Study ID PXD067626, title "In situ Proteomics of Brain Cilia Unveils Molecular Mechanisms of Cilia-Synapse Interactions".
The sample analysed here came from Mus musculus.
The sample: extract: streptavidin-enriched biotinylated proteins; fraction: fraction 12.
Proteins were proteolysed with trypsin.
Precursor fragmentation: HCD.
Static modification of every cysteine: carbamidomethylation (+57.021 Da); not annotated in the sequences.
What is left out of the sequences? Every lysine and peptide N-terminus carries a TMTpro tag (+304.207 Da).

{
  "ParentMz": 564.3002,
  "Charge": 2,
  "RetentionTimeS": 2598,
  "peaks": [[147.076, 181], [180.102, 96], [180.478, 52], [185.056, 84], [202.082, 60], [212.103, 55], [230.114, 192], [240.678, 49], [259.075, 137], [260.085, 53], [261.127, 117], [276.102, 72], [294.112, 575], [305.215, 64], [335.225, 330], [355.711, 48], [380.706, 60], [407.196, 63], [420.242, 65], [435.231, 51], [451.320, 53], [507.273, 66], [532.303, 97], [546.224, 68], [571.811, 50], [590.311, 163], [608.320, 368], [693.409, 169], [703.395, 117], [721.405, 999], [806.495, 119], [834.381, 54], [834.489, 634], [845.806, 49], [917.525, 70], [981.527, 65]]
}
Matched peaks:
147.076,y1
230.114,y2-CH4SO
261.127,internal-IM(ox)
276.102,y2-H2O
294.112,y2
305.215,whole tag
407.196,y3
420.242,b1
507.273,b2
532.303,precursor-CH4SO++
590.311,b3-H2O
608.320,b3
693.409,a4
703.395,b4-H2O
721.405,b4
806.495,a5
834.489,b5
917.525,b6-CH4SO
981.527,b6
Possible identities:
* DSTLIM(ox)Q, 0.99
Mass error: -0.5 ppm
Peptide ends: one end was not made by the enzyme
Residues the ladder does not order: none